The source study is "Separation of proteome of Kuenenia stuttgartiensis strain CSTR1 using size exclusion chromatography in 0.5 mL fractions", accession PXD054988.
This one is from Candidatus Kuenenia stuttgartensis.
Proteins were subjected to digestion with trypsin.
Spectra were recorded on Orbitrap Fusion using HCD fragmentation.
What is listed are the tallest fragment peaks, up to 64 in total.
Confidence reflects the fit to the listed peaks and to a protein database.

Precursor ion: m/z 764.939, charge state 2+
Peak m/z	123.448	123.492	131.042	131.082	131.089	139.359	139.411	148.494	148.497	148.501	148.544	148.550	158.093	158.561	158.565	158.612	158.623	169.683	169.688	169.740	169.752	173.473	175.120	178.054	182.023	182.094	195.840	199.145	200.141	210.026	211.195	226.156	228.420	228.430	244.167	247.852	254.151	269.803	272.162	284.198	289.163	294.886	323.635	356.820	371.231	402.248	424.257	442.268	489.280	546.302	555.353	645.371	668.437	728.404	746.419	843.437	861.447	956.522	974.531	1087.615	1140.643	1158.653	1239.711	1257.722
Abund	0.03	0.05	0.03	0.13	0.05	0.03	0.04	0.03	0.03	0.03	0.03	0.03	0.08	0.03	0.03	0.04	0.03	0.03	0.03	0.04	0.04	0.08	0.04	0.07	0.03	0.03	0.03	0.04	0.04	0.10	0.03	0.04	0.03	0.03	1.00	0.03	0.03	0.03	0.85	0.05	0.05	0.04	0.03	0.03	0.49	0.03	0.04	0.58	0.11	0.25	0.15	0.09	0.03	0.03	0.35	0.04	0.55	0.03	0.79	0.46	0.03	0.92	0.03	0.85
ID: [Carbamidomethyl]-TLVAILDTVGSINR [60%]; else none of these [40%]
Measured neutral mass: 1527.863 Da
Peak annotations: {"131.08": "a1", "158.09": "y1-NH3", "175.12": "y1", "244.17": "a2", "254.15": "b2-H2O", "272.16": "b2", "284.20": "int. LVA", "289.16": "y2", "371.23": "b3", "402.25": "y3", "424.26": "b4-H2O", "442.27": "b4", "489.28": "y4", "546.30": "y5", "555.35": "b5", "645.37": "y6", "668.44": "b6", "728.40": "y7-H2O", "746.42": "y7", "843.44": "y8-H2O", "861.45": "y8", "956.52": "y9-H2O", "974.53": "y9", "1087.62": "y10", "1140.64": "y11-H2O", "1158.65": "y11", "1239.71": "y12-H2O", "1257.72": "y12"}